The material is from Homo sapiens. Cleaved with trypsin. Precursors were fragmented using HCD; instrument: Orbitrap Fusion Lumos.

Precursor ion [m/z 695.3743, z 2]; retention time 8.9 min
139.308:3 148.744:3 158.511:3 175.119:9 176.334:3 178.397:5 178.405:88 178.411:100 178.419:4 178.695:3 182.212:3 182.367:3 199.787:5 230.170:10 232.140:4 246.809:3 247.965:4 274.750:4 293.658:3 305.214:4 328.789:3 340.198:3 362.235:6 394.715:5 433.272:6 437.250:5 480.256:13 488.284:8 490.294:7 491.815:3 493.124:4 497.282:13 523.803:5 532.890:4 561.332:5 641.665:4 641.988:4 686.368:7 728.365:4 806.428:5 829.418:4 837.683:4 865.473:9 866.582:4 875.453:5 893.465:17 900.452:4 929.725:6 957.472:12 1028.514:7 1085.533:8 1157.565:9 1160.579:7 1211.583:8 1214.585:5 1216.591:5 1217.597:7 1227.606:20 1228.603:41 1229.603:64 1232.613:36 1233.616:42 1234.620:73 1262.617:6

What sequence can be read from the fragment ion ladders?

The precursor's neutral mass is 1388.734 Da, given m/z 695.3743 and charge 2+.

Reading from the C-terminal end, the y series starts at water plus a proton (19.018):
y1 175.119: +156.101 = R
y2 232.140: +57.021 = G
y ion 497.282: +265.142 = a gap, left open
y ion 728.365: +231.083 = a mass that would fit A + C(+57.02)
y ion 829.418: +101.053 = T
y ion 900.452: +71.034 = A
y ion 957.472: +57.020 = G
y ion 1028.514: +71.042 = A
Mass difference, last y ion to MH+: 361.23 = G with the terminal +304.21

b ions in order from the N-terminus, measured from a proton (1.007):
b1 362.235: +361.228 = G with the terminal +304.21
b2 433.272: +71.037 = A
b3 490.294: +57.022 = G
b4 561.332: +71.038 = A
b ion 806.428: +245.096 = a mass that would fit M + N
b ion 893.465: +87.037 = S

Between the cleavages of b 806.428 and y 728.365, by the precursor mass: 144.04 = a mass that would fit G + S

These singly charged ions give only part of the sequence: (+304.21)-GAGAT[144.04 Da]S[265.142 Da]GR.

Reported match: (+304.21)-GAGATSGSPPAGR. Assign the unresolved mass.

144.04 = SG (calculated 144.053)
265.142 = PPA (calculated 265.143)
Calculated mass 1388.733 Da; observed 1388.734 Da.

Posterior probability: 0.99
Identified fragments:
* 893.465 = b8
* 480.256 = y5-NH3
* 497.282 = y5
* 957.472 = y11
* 175.119 = y1
* 865.473 = a8
* 490.294 = b3
* 1028.514 = y12
* 686.368 = parent-H2O 2+
* 433.272 = b2
* 362.235 = b1
* 561.332 = b4
* 875.453 = b8-H2O
* 806.428 = b7
* 232.140 = y2
* 829.418 = y9
* 305.214 = whole tag
* 900.452 = y10
* 728.365 = y8